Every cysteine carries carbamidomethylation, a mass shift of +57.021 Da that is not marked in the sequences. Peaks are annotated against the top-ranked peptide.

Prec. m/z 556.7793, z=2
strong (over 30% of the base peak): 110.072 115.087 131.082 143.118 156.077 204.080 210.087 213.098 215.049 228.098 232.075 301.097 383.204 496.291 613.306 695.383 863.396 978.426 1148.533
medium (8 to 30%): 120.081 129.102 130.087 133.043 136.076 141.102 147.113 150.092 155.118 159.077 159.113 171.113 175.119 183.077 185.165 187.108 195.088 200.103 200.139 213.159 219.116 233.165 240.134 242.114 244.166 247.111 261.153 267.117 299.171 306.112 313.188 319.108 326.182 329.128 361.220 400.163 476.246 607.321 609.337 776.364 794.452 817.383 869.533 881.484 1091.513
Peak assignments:
imm. H: 110.07
imm. C(cam): 133.04
int(VA-CO): 143.12
y1+: 156.08
int(SV-CO): 159.11
int(VA): 171.11
int(SV): 187.11
y2-H2O+: 195.09
int(AQ): 200.10
a2+: 204.08
y2+: 213.10
b2+: 232.08
int(VAQ): 299.17
b3-H2O+: 301.10
int(AQL): 313.19
b3+: 319.11
y3+: 326.18
y4+: 383.20
b4-H2O+: 400.16
y5+: 496.29
y6-NH3+: 607.32
y7+: 695.38
y8+: 794.45
y9+: 881.48
Proposed sequence: ACSVAQLGLGH (confident)
Mods: only the fixed ones; Molecular formula: C46H77N15O15S; Calculated monoisotopic mass: 1111.5444 Da; Share of listed intensity explained: 49%; Bond coverage: 8 of 10; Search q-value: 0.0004; Observed mass: 1111.544 Da; Termini: one end was not made by the enzyme; Stretches of unproven order: A1-C2, A5-Q6

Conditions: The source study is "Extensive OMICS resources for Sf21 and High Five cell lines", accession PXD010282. The study's record names Spodoptera frugiperda and Trichoplusia ni. Sample conditions: strain: Sf21; material: cells; extract: tryptic peptides, high pH reversed-phase prefractionated; method: MaxQuant Andromeda peak list, HCD FTMS. Protein cleavage by trypsin. Where isotope peaks gave a fragment's charge, it was converted to its singly charged m/z.